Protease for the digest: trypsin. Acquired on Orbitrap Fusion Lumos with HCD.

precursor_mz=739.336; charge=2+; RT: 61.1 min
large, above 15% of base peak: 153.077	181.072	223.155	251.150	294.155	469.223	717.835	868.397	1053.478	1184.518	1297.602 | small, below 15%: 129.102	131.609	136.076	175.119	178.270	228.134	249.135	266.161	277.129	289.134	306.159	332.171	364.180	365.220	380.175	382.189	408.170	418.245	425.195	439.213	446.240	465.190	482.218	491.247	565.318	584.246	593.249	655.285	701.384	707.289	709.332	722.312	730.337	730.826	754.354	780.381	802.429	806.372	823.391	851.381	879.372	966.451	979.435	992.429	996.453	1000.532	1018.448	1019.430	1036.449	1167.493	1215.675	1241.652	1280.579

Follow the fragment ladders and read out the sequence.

The precursor m/z of 739.336 at charge 2+ translates to a neutral mass of 1476.657 Da.

Here is the y series, read from the C-terminus and starting from water plus a proton (19.018):
y1 175.119: +156.101 = R
y2 306.159: +131.040 = M
y3 469.223: +163.064 = Y
y4 584.246: +115.023 = D
y5 655.285: +71.039 = A
y6 754.354: +99.069 = V
y7 868.397: +114.043 = N
y8 996.453: +128.056 = Q
y9 1053.478: +57.025 = G
y10 1184.518: +131.040 = M
y11 1297.602: +113.084 = L/I
What is left from the last y ion to MH+: 180.06 = H with the terminal +43.01

b ladder, starting at 1.007 for a proton, read from the N-terminus:
b1 181.072: +180.065 = H with the terminal +43.01
b2 294.155: +113.083 = L/I
b3 425.195: +131.040 = M
b4 482.218: +57.023 = G
b? 823.391: +341.173 = a stretch that the mass alone does not identify

The peptide (+43.01)-HIMGQNVADYMR is the match, with a theoretical mass of 1476.660 Da. The ladders do not distinguish L from I.

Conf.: probable, 90%
Assigned peaks:
imm(Y) 136.08
a1 153.08
y1 175.12
b1 181.07
a2 266.16
y2-NH3 289.13
b2 294.16
y2 306.16
b3 425.20
y3 469.22
b4 482.22
y4 584.25
b5-NH3 593.25
y5 655.29
b6-NH3 707.29
parent-H2O 2+ 730.34
parent-NH3 2+ 730.83
y6 754.35
b7 823.39
y7 868.40
y8-NH3 979.44
b9-NH3 992.43
y8 996.45
y9-NH3 1036.45
y9 1053.48
y10-NH3 1167.49
y10 1184.52
y11-NH3 1280.58
y11 1297.60